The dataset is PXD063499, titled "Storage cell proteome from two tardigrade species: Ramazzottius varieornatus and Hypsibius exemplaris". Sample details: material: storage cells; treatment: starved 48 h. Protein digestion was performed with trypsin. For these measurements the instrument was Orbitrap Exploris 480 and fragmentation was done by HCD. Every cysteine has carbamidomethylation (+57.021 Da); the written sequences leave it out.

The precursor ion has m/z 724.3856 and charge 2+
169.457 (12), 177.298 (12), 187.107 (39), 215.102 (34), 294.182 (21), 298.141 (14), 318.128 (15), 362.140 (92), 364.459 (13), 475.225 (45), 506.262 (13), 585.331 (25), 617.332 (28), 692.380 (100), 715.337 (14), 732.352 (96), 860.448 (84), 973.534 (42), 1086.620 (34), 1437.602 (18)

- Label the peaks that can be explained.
  506.262 -> y5; 732.352 -> y7 +PE; 860.448 -> y8 +K; 973.534 -> y9 +I; 1086.620 -> y10 +L; 617.332 -> y11²⁺ +M[Oxidation]; 215.102 -> b2 +DV; 362.140 -> b3 +M[Oxidation]; 475.225 -> b4 +L; 715.337 -> y7-NH3; 585.331 -> y11-CH4SO²⁺; 298.141 -> b3-CH4SO; 187.107 -> a2; 692.380 -> p-CH4SO²⁺; 318.128 -> int(ETS)

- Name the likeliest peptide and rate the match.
  DVM[Oxidation]LIKPETSGNK 90%

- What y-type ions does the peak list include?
  y5, y7, y8, y9, y10 and y11.

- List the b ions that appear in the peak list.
  b2, b3 and b4.

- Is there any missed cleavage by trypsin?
  No missed sites.

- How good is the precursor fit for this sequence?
  Calculated m/z 724.3767 implies an error of +12.3 ppm.